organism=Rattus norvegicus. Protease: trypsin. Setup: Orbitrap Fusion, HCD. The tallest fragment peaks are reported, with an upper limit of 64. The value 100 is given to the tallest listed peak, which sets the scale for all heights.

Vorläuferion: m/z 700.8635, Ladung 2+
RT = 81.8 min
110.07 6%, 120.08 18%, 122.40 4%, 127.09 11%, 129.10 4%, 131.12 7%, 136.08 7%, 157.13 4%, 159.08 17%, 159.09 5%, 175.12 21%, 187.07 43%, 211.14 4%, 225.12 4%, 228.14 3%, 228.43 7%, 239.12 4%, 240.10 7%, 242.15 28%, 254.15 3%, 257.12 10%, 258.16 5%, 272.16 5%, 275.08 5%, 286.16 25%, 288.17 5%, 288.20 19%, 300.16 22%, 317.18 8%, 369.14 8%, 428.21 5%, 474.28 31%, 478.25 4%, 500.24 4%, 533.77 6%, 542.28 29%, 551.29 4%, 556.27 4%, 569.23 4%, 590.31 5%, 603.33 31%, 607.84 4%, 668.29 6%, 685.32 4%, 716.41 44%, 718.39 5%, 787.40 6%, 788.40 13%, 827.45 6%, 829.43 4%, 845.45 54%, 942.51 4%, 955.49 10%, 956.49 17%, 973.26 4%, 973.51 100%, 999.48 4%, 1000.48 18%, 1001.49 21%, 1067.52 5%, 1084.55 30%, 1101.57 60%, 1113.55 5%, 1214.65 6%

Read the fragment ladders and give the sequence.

Precursor m/z 700.8635 at 2+ works out to 1399.712 Da neutral mass.

y ions: C-terminus first, starting mass water plus a proton (19.018):
y1 175.12: +156.10 = R
y2 288.20: +113.08 = L/I
y3 474.28: +186.08 = W
y4 603.33: +129.05 = E
y5 716.41: +113.08 = L/I
y6 845.45: +129.04 = E
y7 973.51: +128.06 = Q
y8 1101.57: +128.06 = Q
y9 1214.65: +113.08 = L/I
What remains between the final y ion and the whole peptide (MH+)? 186.07 = a mass that would fit W, or A + D, or E + G

For the b series, read from the N-terminus and start from a proton (1.007):
b ion 187.07: +186.06 = a mass that would fit W, or A + D, or E + G
b ion 300.16: +113.09 = L/I
b ion 428.21: +128.05 = Q
b ion 556.27: +128.06 = Q
b ion 685.32: +129.05 = E

The steps fix {186.06}LQQELEWLR, where a mass stands for residues that they leave open. L stands for leucine or isoleucine, which have the same mass.

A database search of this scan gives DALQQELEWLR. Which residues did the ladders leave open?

Gap 186.06 -> DA (186.064)
Peptide mass: 1399.710 Da (calculated).

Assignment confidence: 0.99
Explained peaks: 159.08 a2 | 159.09 imm(W) | 175.12 y1 | 187.07 b2 | 242.15 int(LQ) | 257.12 int(QQ) | 272.16 a3 | 288.20 y2 | 300.16 b3 | 428.21 b4 | 474.28 y3 | 478.25 y7-H2O^2+ | 500.24 int(QELE) | 542.28 y8-H2O^2+ | 551.29 y8^2+ | 556.27 b5 | 603.33 y4 | 668.29 b6-NH3 | 685.32 b6 | 716.41 y5 | 845.45 y6 | 955.49 y7-H2O | 956.49 y7-NH3 | 973.51 y7 | 1084.55 y8-NH3 | 1101.57 y8 | 1214.65 y9